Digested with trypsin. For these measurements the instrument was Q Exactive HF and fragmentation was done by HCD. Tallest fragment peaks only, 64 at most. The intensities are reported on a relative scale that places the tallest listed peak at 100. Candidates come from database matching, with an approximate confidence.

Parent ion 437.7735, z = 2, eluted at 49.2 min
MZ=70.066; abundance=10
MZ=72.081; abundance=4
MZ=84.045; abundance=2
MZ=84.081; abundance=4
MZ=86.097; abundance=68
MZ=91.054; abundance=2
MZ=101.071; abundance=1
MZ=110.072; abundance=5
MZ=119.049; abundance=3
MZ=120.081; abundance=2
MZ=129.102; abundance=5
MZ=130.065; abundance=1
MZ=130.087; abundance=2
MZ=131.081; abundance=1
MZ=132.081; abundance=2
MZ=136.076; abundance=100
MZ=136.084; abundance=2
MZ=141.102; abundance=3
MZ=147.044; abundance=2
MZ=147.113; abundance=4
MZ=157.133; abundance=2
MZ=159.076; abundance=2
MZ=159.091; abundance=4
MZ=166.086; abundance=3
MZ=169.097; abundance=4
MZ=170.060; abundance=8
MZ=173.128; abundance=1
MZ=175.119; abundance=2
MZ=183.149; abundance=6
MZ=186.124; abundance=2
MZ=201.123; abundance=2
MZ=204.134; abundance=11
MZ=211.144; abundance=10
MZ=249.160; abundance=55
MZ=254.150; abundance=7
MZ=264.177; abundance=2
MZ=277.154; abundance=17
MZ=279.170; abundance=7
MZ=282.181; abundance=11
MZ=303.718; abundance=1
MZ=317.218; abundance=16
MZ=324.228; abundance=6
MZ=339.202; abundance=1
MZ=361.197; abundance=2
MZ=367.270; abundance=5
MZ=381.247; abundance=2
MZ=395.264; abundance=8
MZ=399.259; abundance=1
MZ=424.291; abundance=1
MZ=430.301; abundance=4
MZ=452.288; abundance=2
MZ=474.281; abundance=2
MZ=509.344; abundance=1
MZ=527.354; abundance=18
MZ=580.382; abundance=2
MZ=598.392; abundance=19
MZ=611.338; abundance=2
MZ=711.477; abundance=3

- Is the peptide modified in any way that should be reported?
  The answer is no.

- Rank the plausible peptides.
  YLAPLLGK
Match confidence: 0.99

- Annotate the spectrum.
  - P immonium, 70.066
- K-17 immonium, 84.081
- L/I immonium, 86.097
- y1-18, 129.102
- y1-17, 130.087
- Y immonium, 136.076
- AP-28 internal, 141.102
- y1, 147.113
- AP internal, 169.097
- PL-28 internal, 183.149
- y2-18, 186.124
- y2, 204.134
- PL internal, 211.144
- a2, 249.160
- y5^2+, 264.177
- b2, 277.154
- LAP internal, 282.181
- y3, 317.218
- PLL internal, 324.228
- PLLG internal, 381.247
- LAPL internal, 395.264
- y4, 430.301
- y5, 527.354
- y6, 598.392
- y7, 711.477

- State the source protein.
  AlkP superfamily (MdoB) (R53137_KAKDMLNK_01508, A0ABM9N1F3), residues 507 to 514; the same sequence is also encoded elsewhere (other genes: 1).